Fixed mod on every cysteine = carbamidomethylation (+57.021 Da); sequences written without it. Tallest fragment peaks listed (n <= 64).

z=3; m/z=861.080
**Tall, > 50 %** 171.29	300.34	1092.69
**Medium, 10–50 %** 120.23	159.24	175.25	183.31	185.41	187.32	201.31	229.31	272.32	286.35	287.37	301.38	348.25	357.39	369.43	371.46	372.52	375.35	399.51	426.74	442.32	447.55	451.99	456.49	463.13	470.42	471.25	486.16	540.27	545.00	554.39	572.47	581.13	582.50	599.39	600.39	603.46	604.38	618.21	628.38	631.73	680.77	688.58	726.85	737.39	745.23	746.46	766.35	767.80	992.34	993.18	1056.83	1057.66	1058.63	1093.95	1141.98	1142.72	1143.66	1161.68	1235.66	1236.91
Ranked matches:
1. LGEVAEFWCDTIHTGVYPMLSR, 99%
Modified residues: only the fixed ones
Elemental formula: C116H173N29O34S2
Source protein: Aryl-hydrocarbon-interacting protein-like 1 (Aipl1, Q924K1)
Order taken from the database: L1-G2, W8-I12, H13-V16, P18-M19, L20-S21
Interpreted peaks: 120.23 = imm. F; 159.24 = imm. W; 171.29 = b2; 175.25 = y1; 272.32 = a3; 300.34 = b3; 357.39 = y3-H2O; 375.35 = y3; 399.51 = b4; 470.42 = b5; 581.13 = y10++; 599.39 = b6; 603.46 = y5; 604.38 = y5 isotope; 746.46 = b7; 766.35 = y6; 992.34 = y16++; 1056.83 = y17++; 1141.98 = y19++; 1142.72 = y10-H2O; 1143.66 = y10-H2O isotope

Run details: The sample analysed here came from Mus musculus. Sample details: material: retina; genotype: RhoP23H/WT heterozygous; health: retinitis pigmentosa model (autosomal dominant). Proteins were cut into peptides with trypsin. Run on Orbitrap Fusion Lumos, fragmented with HCD. Low-resolution MS/MS; allow 0.5 m/z on fragment masses.